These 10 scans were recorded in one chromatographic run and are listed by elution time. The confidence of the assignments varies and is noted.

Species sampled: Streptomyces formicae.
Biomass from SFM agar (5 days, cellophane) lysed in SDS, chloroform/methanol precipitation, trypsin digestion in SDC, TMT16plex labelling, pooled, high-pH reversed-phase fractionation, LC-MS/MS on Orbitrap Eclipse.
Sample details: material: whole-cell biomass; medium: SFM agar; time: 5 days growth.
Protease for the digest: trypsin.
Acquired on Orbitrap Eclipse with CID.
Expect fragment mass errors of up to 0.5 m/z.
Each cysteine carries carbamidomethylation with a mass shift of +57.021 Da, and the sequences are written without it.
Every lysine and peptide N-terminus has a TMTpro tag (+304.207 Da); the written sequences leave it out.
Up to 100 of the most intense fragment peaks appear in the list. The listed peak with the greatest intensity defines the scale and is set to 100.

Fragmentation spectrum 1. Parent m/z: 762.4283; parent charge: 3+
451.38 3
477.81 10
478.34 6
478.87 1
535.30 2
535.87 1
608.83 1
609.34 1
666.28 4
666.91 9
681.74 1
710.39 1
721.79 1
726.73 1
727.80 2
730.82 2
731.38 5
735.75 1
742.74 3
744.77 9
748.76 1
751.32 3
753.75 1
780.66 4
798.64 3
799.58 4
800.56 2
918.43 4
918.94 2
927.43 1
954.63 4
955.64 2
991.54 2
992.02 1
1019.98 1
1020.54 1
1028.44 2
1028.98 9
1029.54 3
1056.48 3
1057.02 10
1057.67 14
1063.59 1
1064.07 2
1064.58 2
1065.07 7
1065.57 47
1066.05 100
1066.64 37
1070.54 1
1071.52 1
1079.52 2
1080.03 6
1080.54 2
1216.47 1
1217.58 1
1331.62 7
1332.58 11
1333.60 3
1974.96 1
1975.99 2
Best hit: NRGEYYEDAKK (highly likely)
Theoretical neutral mass: 2284.2633 Da
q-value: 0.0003
Organism: Streptomyces formicae
Annotated peaks: 451.38 is y1; 954.63 is y3; 477.81 is y3++; 1331.62 is b8; 666.28 is b8++; 918.43 is b10++; 955.64 is y3 iso1

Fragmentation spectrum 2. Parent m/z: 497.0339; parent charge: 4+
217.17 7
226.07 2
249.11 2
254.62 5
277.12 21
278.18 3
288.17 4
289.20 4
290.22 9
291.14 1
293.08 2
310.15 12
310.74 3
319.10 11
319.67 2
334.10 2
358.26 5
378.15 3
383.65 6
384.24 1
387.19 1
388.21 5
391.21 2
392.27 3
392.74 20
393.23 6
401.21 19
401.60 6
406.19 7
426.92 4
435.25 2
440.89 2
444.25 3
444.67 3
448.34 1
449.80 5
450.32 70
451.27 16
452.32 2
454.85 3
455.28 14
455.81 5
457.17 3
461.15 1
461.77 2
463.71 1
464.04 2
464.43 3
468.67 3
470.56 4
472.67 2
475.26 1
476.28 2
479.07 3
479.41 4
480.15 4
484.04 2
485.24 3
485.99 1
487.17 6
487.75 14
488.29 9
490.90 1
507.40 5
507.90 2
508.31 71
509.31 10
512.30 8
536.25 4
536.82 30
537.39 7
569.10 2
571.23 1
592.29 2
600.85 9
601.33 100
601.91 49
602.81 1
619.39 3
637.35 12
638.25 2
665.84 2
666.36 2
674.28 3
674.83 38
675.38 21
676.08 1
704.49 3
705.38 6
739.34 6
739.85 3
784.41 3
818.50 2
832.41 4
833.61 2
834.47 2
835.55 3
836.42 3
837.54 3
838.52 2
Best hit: DGKYEFEGK (almost certain)
Theoretical neutral mass: 1984.1087 Da
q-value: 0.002
Organism: Streptomyces formicae
Annotated peaks: 508.31 is y2; 637.35 is y3; 319.10 is y3++; 784.41 is y4; 392.74 is y4++; 455.28 is b3++; 536.82 is b4++; 601.33 is b5++; 674.83 is b6++; 509.31 is y2 iso1; 638.25 is y3 iso1

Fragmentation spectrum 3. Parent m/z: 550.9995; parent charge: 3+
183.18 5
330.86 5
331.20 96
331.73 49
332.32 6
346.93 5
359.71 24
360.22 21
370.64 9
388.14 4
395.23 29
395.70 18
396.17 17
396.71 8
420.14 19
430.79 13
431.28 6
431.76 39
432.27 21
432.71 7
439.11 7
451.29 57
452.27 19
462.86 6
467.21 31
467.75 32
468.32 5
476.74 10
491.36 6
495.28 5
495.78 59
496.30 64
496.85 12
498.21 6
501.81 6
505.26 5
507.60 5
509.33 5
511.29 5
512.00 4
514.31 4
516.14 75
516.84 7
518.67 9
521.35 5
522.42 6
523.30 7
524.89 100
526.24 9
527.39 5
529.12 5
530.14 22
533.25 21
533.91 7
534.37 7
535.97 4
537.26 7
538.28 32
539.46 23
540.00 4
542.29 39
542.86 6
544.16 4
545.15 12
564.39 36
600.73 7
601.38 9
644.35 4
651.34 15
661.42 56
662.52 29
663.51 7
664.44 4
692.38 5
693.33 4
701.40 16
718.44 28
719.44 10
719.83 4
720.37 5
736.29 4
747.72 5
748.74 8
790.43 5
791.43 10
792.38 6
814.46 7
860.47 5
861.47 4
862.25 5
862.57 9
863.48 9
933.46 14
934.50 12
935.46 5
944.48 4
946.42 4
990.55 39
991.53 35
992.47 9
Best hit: CNLVAAGPIK (almost certain)
Theoretical neutral mass: 1649.9784 Da
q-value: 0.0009
Organism: Streptomyces formicae
Annotated peaks: 451.29 is y1; 564.39 is y2; 661.42 is y3; 331.20 is y3++; 718.44 is y4; 359.71 is y4++; 395.23 is y5++; 860.47 is y6; 430.79 is y6++; 692.38 is b3; 791.43 is b4; 862.57 is b5; 431.76 is b5++; 933.46 is b6; 467.75 is b6++; 990.55 is b7; 495.78 is b7++; 701.40 is y4-NH3; 545.15 is parent-H2O+++; 452.27 is y1 iso1; 662.52 is y3 iso1; 719.44 is y4 iso1; 792.38 is b4 iso1

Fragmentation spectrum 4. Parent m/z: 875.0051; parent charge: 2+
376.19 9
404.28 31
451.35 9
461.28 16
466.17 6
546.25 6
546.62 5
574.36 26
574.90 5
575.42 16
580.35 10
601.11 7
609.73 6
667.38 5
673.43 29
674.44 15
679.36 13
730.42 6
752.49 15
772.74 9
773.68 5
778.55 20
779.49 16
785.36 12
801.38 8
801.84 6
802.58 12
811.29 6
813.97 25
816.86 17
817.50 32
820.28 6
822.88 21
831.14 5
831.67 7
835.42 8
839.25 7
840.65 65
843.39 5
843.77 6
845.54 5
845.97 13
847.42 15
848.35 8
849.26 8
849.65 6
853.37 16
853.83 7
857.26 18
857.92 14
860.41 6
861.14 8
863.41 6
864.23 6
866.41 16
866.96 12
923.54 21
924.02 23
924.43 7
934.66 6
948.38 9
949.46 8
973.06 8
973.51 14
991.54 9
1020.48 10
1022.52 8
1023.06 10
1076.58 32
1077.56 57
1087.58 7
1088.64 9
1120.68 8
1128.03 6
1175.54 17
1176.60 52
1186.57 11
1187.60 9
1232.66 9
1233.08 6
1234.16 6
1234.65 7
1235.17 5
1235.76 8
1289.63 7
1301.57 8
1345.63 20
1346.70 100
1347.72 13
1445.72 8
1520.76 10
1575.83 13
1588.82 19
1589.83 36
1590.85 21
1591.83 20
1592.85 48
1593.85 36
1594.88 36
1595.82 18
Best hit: VGIVGATGQVGTVMR (highly likely)
Theoretical neutral mass: 1747.9939 Da
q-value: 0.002
Organism: Streptomyces formicae
Annotated peaks: 847.42 is y8; 948.38 is y9; 1076.58 is y11; 1175.54 is y12; 1345.63 is y14; 404.28 is b1; 461.28 is b2; 574.36 is b3; 673.43 is b4; 730.42 is b5; 801.38 is b6; 1087.58 is b9; 1186.57 is b10; 376.19 is a1; 674.44 is b4 iso1; 848.35 is y8 iso1; 1187.60 is b10 iso1

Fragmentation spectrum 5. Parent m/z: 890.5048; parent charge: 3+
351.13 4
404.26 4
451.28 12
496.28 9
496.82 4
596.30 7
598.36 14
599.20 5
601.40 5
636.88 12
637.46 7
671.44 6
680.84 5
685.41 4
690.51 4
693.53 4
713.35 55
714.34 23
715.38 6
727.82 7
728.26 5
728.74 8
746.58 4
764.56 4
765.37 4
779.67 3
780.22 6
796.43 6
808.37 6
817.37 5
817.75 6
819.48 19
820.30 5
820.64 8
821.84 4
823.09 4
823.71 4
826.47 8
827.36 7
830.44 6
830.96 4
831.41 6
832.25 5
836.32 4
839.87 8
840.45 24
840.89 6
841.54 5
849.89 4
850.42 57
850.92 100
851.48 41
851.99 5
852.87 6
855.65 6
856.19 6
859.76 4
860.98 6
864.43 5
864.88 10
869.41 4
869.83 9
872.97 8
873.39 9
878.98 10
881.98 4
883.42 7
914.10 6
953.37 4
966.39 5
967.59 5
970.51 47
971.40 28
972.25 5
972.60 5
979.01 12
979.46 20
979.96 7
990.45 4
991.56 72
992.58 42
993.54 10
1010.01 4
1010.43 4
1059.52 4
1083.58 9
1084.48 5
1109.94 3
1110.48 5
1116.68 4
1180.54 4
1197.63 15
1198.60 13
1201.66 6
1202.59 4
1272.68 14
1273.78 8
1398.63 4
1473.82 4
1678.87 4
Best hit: VTSTAQVPLASLNISGIDM[Oxidation]K (almost certain)
Theoretical neutral mass: 2668.4966 Da
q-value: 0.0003
Organism: Streptomyces formicae
Annotated peaks: 451.28 is y1; 598.36 is y2; 713.35 is y3; 826.47 is y4; 883.42 is y5; 970.51 is y6; 1083.58 is y7; 1197.63 is y8; 1678.87 is y13; 840.45 is y13++; 404.26 is b1; 693.53 is b4; 764.56 is b5; 991.56 is b7; 496.28 is b7++; 1201.66 is b9; 1272.68 is b10; 636.88 is b10++; 850.92 is b14++; 979.46 is b17++; 599.20 is y2 iso1; 714.34 is y3 iso1; 971.40 is y6 iso1; 992.58 is b7 iso1; 1084.48 is y7 iso1; 1198.60 is y8 iso1; 1202.59 is b9 iso1; 1273.78 is b10 iso1

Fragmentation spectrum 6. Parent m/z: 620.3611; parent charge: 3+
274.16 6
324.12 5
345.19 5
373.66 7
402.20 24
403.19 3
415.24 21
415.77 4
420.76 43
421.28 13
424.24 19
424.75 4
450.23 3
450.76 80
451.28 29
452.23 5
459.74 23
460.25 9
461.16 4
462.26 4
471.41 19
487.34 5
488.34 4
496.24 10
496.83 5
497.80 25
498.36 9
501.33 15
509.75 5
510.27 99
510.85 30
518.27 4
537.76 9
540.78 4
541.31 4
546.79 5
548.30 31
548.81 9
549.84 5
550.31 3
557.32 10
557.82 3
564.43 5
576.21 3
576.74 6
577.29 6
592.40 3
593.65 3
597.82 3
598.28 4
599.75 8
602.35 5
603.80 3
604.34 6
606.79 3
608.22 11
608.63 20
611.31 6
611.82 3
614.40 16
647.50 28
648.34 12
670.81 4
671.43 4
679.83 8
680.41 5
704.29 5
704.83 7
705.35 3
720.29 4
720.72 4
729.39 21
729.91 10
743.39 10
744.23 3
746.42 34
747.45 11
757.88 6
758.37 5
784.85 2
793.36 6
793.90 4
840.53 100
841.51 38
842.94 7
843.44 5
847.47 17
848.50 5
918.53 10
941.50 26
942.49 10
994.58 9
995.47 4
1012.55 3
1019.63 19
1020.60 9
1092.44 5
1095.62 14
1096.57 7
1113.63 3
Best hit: VGWVTATPELVGAVR (almost certain)
Theoretical neutral mass: 1858.0637 Da
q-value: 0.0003
Organism: Streptomyces formicae
Annotated peaks: 274.16 is y2; 345.19 is y3; 402.20 is y4; 501.33 is y5; 614.40 is y6; 743.39 is y7; 840.53 is y8; 420.76 is y8++; 941.50 is y9; 471.41 is y9++; 1012.55 is y10; 1113.63 is y11; 557.32 is y11++; 647.50 is b3; 746.42 is b4; 847.47 is b5; 918.53 is b6; 1019.63 is b7; 510.27 is b7++; 679.83 is b10++; 729.39 is b11++; 994.58 is y10-H2O; 497.80 is y10-H2O++; 1095.62 is y11-H2O; 548.30 is y11-H2O++; 403.19 is y4 iso1; 648.34 is b3 iso1; 744.23 is y7 iso1; 747.45 is b4 iso1; 841.51 is y8 iso1; 848.50 is b5 iso1; 942.49 is y9 iso1; 995.47 is y10-H2O iso1; 1020.60 is b7 iso1

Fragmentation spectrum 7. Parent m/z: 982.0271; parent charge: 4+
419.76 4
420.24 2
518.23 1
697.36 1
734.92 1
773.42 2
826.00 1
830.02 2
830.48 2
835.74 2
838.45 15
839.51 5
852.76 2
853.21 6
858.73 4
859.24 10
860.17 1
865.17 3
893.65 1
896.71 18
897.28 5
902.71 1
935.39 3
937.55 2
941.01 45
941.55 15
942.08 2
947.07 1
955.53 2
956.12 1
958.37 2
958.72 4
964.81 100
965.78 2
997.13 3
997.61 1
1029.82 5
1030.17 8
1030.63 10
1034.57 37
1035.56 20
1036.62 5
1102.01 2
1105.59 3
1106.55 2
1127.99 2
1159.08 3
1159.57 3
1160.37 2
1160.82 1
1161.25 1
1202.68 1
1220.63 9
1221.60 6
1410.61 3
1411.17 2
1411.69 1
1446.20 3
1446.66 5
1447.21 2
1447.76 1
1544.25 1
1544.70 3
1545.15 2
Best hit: TVLDAALLHEVIAGHDELDSTSIDAPVPPVVEAAR (almost certain)
Theoretical neutral mass: 3924.0805 Da
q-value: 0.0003
Organism: Streptomyces formicae
Annotated peaks: 838.45 is y8; 419.76 is y8++; 1034.57 is y10; 1105.59 is y11; 1220.63 is y12; 1159.08 is b19++; 1410.61 is b24++; 941.01 is b24+++; 1446.20 is b25++; 964.81 is b25+++; 896.71 is y26+++ or b23-H2O+++; 839.51 is y8 iso1; 1035.56 is y10 iso1; 1106.55 is y11 iso1; 1221.60 is y12 iso1

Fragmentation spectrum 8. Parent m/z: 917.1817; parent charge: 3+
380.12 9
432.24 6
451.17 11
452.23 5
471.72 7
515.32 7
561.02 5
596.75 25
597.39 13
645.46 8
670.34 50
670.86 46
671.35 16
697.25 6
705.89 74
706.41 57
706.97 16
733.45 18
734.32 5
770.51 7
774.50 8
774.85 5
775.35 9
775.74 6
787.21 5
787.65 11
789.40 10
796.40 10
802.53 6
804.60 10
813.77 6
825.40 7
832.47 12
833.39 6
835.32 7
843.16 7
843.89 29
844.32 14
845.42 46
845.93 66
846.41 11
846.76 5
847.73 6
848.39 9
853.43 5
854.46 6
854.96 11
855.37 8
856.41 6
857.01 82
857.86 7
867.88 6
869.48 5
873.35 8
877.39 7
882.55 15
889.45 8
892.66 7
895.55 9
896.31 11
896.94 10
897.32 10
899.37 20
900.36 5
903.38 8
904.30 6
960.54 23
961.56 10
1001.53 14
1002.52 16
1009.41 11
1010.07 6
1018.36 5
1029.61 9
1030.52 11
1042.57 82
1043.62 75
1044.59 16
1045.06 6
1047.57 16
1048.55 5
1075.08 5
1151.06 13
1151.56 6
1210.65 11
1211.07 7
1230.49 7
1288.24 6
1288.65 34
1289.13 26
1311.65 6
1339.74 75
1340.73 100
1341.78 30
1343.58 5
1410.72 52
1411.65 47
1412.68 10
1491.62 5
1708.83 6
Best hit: QVLESVSYEAPSIPIVSTLTGVR (almost certain)
Theoretical neutral mass: 2748.5234 Da
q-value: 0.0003
Organism: Streptomyces formicae
Annotated peaks: 432.24 is y4; 733.45 is y7; 832.47 is y8; 1042.57 is y10; 1339.74 is y13; 670.34 is y13++; 705.89 is y14++; 770.51 is y15++; 895.55 is y17++; 645.46 is b3; 774.50 is b4; 960.54 is b6; 1047.57 is b7; 1210.65 is b8; 854.96 is b13++; 903.38 is b14++; 1009.41 is b16++; 1288.65 is b22++; 515.32 is b2-NH3; 1029.61 is b7-H2O; 1030.52 is b7-NH3; 845.42 is b13-H2O++; 1311.65 is a9; 1410.72 is b10 or y14; 734.32 is y7 iso1; 833.39 is y8 iso1; 961.56 is b6 iso1; 1048.55 is b7 iso1

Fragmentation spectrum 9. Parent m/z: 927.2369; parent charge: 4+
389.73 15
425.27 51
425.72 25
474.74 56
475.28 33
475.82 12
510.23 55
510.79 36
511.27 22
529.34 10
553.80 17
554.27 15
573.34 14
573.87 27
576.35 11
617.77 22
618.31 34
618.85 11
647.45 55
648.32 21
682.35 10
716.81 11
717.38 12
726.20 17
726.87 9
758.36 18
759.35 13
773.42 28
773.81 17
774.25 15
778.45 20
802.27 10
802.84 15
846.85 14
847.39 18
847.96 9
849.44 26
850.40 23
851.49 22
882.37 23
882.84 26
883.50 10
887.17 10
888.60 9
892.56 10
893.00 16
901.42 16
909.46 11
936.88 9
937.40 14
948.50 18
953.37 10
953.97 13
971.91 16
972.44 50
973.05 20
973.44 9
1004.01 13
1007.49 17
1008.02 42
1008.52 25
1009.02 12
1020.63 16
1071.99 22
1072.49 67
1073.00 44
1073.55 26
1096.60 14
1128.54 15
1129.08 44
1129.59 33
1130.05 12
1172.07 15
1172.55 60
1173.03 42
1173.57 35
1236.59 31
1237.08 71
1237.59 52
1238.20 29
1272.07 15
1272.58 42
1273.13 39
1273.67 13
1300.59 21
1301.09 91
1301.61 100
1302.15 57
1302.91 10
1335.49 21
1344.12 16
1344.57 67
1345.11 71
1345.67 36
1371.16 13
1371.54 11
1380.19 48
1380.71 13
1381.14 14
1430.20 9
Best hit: TAVAMAVASGAESLEAAAVVSGETALRDEDLAAVR (almost certain)
Theoretical neutral mass: 3704.9216 Da
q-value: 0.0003
Organism: Streptomyces formicae
Annotated peaks: 529.34 is y5; 773.42 is y7; 888.60 is y8; 936.88 is y18++; 972.44 is y19++; 1008.02 is y20++; 1072.49 is y21++; 1129.08 is y22++; 1172.55 is y23++; 1237.08 is y24++; 1272.58 is y25++; 1301.09 is y26++; 1344.57 is y27++; 1380.19 is y28++; 576.35 is b3; 647.45 is b4; 778.45 is b5; 849.44 is b6; 948.50 is b7; 953.37 is y29+++ or b18++; 648.32 is b4 iso1

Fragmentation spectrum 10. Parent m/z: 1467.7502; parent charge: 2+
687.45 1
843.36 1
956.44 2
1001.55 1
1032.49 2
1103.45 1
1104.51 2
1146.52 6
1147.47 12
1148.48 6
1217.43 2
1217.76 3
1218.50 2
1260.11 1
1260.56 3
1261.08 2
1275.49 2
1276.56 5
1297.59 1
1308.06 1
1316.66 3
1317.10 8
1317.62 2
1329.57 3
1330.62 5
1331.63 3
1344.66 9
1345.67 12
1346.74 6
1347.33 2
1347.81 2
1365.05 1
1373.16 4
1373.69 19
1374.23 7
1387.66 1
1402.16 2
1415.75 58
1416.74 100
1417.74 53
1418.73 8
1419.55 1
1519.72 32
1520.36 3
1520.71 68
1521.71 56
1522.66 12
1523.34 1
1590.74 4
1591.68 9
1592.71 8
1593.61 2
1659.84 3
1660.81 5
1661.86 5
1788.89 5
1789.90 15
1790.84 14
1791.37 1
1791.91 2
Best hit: LVGLGEGADDLAPFEPEAFVDALIGD (about even)
Annotated peaks: 1146.52 is y11; 1275.49 is y12; 1519.72 is y14; 1590.74 is y15; 687.45 is b4; 1001.55 is b8; 1344.66 is b11; 1415.75 is b12; 1659.84 is b14; 1788.89 is b15; 1316.66 is a11